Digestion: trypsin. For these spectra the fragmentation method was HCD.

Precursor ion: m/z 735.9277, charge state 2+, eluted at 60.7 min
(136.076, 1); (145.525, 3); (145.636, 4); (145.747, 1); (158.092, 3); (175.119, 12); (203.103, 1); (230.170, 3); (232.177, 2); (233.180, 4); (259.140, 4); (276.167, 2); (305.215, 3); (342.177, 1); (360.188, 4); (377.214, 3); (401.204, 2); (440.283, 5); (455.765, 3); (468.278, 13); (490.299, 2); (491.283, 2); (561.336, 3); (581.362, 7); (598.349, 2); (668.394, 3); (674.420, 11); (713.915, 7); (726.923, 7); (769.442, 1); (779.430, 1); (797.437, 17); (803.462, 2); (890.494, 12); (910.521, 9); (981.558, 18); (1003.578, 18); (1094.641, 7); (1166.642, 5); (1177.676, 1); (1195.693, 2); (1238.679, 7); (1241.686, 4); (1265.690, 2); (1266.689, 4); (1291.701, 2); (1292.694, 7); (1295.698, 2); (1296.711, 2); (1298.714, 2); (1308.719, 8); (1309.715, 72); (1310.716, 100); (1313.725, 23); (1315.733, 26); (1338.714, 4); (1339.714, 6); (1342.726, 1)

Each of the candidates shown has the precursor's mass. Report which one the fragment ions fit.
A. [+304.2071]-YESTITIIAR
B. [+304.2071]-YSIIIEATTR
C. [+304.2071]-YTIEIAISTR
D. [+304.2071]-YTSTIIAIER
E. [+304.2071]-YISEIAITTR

Answer: E
Counting the matched b and y ions gives 4 for A, 10 for B, 6 for C, 4 for D and 17 for E.

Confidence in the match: 99%
Annotation:
136.08: Imm-Y
158.09: y1-17
175.12: y1
259.14: y2-17
276.17: y2
305.22: cleaved tag
360.19: y3-17
377.21: y3
401.20: int. SEIA
440.28: a1
468.28: b1
490.30: y4
561.34: y5
581.36: b2
668.39: b3
674.42: y6
726.92: precursor-18^2
769.44: a4
779.43: b4-18
797.44: b4
803.46: y7
890.49: y8
910.52: b5
981.56: b6
1003.58: y9
1094.64: b7
1177.68: b8-18
1195.69: b8